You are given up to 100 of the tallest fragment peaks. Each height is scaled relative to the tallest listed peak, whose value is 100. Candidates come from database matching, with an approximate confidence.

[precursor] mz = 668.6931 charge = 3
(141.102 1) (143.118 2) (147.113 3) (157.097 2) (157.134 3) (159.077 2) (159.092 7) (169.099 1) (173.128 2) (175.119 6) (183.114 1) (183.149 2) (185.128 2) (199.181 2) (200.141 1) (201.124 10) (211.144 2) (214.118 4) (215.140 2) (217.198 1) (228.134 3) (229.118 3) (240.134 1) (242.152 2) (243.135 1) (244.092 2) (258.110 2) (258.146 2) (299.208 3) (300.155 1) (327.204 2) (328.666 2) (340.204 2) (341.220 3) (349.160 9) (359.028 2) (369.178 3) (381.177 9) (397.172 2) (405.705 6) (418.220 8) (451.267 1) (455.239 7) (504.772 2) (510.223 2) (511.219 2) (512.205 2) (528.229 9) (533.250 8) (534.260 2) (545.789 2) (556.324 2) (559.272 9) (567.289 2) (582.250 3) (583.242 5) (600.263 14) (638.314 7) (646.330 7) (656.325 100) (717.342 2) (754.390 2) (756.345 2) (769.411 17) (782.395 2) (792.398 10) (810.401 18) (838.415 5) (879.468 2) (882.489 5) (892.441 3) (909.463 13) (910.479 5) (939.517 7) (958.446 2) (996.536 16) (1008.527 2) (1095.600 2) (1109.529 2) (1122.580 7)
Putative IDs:
- QEGVDAPLVVGGIIPPADEK, 99%
Elemental formula: C89H146N22O30
Mass error: -0.0 ppm
Explained intensity: 65%
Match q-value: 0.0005
Protein match: Protein meaA (EHO51_15485, A0A3G8M8C1)
Residues: 604-623
Measured neutral mass: 2003.057 Da
Residues whose order the peaks leave open: Q1-E2, G3-A6, P7-L8, P16-E19
Peak assignments: {"656.325": "y6", "810.401": "b8", "769.411": "y7", "996.536": "y10", "600.263": "b6", "909.463": "b9", "792.398": "b8-H2O", "559.272": "y5", "381.177": "internal PPAD", "939.517": "y9", "638.314": "y6-H2O", "1122.580": "b12", "882.489": "y8", "583.242": "b6-NH3", "214.118": "internal VGG", "147.113": "y1", "892.441": "b9-NH3", "341.220": "internal GGII", "228.134": "internal GGI", "582.250": "b6-H2O", "183.149": "internal PL-CO", "1095.600": "y11", "1008.527": "b10", "258.146": "y2-H2O", "157.097": "internal GV", "510.223": "internal PPADE", "512.205": "b5-NH3", "211.144": "internal PL", "328.666": "y6²⁺", "511.219": "b5-H2O", "327.204": "internal VGGI", "258.110": "b2", "397.172": "b4-NH3", "169.099": "internal AP", "141.102": "internal AP-CO"}

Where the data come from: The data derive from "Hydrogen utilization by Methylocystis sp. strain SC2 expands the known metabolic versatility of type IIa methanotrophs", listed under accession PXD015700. organism=Methylocystis hydrogenophila. Digestion was done with trypsin. The peptides were measured on Q Exactive.